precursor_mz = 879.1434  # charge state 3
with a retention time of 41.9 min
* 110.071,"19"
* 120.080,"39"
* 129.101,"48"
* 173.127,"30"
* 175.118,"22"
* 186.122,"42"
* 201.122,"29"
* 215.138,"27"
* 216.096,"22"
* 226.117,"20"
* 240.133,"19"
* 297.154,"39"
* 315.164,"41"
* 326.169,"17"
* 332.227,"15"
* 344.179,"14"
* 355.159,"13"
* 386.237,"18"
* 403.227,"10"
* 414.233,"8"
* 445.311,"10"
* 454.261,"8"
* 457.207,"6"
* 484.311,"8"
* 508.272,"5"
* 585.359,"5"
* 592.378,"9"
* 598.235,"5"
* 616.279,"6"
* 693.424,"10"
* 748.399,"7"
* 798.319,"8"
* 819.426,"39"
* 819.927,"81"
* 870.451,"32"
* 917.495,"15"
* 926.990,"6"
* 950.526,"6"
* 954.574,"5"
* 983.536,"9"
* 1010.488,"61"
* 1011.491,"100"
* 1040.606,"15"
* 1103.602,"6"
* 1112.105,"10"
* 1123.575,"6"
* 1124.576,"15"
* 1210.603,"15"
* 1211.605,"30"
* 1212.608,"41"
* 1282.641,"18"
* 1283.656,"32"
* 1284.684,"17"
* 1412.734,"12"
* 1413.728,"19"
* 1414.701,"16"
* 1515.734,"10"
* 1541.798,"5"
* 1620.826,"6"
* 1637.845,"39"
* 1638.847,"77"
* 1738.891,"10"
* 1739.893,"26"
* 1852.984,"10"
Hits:
* VTNVGSLLLTPQENESLFTFLGKK: 0.90
Error: -7.0 ppm
Bonds covered: 11 of 23
Organism: Homo sapiens
Neutral mass: 2634.408 Da
Annotated peaks: 1638.847 [y14 isotope]; 129.101 [y1-H2O]; 315.164 [b3]; 1637.845 [y14]; 297.154 [b3-H2O]; 120.080 [imm(F)]; 819.426 [y14(2+)]; 173.127 [a2]; 201.122 [b2]; 1413.728 [y12 isotope]; 386.237 [a4]; 332.227 [y3]; 1040.606 [y9]; 355.159 [int(PQE)]; 1412.734 [y12]; 693.424 [y6]; 445.311 [y4]; 1738.891 [y15]; 592.378 [y5]; 414.233 [b4]; 1620.826 [y14-NH3]

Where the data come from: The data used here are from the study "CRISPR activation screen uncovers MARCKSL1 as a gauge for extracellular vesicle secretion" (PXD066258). Source species: Homo sapiens. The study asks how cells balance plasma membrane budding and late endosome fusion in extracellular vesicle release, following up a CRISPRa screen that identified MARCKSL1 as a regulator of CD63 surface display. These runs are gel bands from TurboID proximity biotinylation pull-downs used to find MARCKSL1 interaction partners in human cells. Proteolytic enzyme: trypsin. Peptides were fragmented with HCD.